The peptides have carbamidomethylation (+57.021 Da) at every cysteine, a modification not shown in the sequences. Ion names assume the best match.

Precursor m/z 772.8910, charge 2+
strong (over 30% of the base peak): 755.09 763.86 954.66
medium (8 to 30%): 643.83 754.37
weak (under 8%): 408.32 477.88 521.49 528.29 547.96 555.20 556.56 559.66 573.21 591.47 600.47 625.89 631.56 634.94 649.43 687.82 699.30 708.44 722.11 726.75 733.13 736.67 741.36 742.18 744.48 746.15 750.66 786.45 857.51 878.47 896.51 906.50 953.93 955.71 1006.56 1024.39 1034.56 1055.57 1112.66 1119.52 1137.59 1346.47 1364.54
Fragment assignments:
408.32,y3+ +NLR[Label:13C(6)]
521.49,y4+ +L
649.43,y5+ +Q
786.45,y6+ +H
954.66,y8+ +PA
477.88,y8++
1112.66,y10+ +GT
600.47,y11++ +S
643.83,y12++ +S
708.44,y13++ +E
896.51,b9+
1024.39,b10+ +Q
1137.59,b11+ +L
547.96,y10-H2O++
634.94,y12-H2O++
573.21,b6-H2O+
878.47,b9-H2O+
763.86,parent-H2O++
955.71,y8+ 13C
Possible identities:
1. EESSGTPAHQLNLR[Label:13C(6)] | 0.99
Mods: a heavy SILAC label on R14 | Theoretical neutral mass: 1543.7686 Da | Error: -0.8 ppm | Intensity explained: 64% | Cleavages seen: 9 of 13 | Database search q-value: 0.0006 | Residues whose order the peaks leave open: G5-T6, P7-A8, N12-R14

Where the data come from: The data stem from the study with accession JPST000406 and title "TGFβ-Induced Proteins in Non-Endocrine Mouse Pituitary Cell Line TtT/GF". Organism: Mus musculus. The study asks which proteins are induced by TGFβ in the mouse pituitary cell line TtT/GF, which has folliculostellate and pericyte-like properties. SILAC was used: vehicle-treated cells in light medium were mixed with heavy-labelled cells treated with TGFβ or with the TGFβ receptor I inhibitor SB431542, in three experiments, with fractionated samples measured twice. TtT/GF cells SILAC-labelled (light Arg/Lys vs 13C6 Arg/Lys); vehicle (light) mixed with TGFβ or SB431542 (heavy) samples; proteins fractionated into about 24 fractions; LC-MS/MS on LTQ Orbitrap. Experimental condition: strain: TtT/GF; material: cultured cells; silac mix: vehicle (light) and TGFβ (heavy); fraction: fraction 8. Protein digestion was performed with trypsin. The instrument used was LTQ Orbitrap. Fragments were measured at unit resolution, so match them within 0.5 m/z.